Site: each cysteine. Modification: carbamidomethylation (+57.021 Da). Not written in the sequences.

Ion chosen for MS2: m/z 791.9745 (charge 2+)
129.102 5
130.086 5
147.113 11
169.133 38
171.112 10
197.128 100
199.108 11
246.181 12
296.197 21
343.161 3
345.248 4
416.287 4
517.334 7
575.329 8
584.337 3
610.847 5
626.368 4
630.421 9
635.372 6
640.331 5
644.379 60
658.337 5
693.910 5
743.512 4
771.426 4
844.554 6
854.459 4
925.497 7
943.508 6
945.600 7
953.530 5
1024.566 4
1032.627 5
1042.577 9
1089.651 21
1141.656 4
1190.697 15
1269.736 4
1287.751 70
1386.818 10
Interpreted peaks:
mz,ion
147.11,y1 +K
246.18,y2 +V
345.25,y3 +V
416.29,y4 +A
517.33,y5 +T
630.42,y6 +L
844.55,y8 +TL
945.60,y9 +T
1032.63,y10 +S
1089.65,y11 +G
1190.70,y12 +T
1287.75,y13 +P
644.38,y13 2+
1386.82,y14 +V
693.91,y14 2+
197.13,b2 +VP
296.20,b3 +V
953.53,b10
129.10,y1-H2O
130.09,y1-NH3
1269.74,y13-H2O
635.37,y13-H2O 2+
169.13,a2
171.11,internal-AV
199.11,internal-PT
343.16,internal-PTGS
Putative peptide: VPVPTGSTTLLTAVVK
Est. probability: 99%
PTMs: none
Mass error: +0.2 ppm
Cleavages seen: 13 of 15
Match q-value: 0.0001
Stretches of unproven order: V1-P2, T9-L10

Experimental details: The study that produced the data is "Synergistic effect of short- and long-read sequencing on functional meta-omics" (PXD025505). Recorded for this sample: organism: human gut metagenome; material: feces; clinical group: healthy; extract: protein fraction from sequential DNA/RNA/protein extraction, in-gel tryptic digest. Digestion was done with trypsin. Acquisition instrument: Q Exactive HF.